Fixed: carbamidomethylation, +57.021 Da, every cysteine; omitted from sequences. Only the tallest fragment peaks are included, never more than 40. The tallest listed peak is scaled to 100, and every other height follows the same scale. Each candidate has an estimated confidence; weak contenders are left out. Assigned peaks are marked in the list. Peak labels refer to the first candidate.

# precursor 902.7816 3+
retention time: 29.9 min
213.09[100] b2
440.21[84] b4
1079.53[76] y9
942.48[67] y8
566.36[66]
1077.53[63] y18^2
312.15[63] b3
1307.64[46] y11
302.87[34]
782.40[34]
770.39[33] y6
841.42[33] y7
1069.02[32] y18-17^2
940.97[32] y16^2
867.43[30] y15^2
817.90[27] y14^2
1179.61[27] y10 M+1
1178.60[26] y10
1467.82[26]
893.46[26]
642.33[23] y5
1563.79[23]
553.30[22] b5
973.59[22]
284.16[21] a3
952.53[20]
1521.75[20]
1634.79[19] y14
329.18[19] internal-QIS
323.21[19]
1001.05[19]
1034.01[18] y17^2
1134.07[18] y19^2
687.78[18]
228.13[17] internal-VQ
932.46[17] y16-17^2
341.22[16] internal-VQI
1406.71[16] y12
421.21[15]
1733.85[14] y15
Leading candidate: PDVQISWFVNNVEVHTAQTQTHR, 99%
Modified residues: none
Theoretical neutral mass: 2705.3310 Da
Error: -3.0 ppm
Intensity explained: 74%
Bonds covered: 16 of 22
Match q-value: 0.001
Precursor neutral mass: 2705.323 Da
Order not fixed by the main ion series: P1-D2, T19-R23

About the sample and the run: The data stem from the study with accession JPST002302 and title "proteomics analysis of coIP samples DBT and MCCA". Species of origin: Mus musculus. Conditions of this sample: treatment: anti-MCCA antibody pull-down. Digestion was done with trypsin. Data were collected with HCD fragmentation on Q Exactive.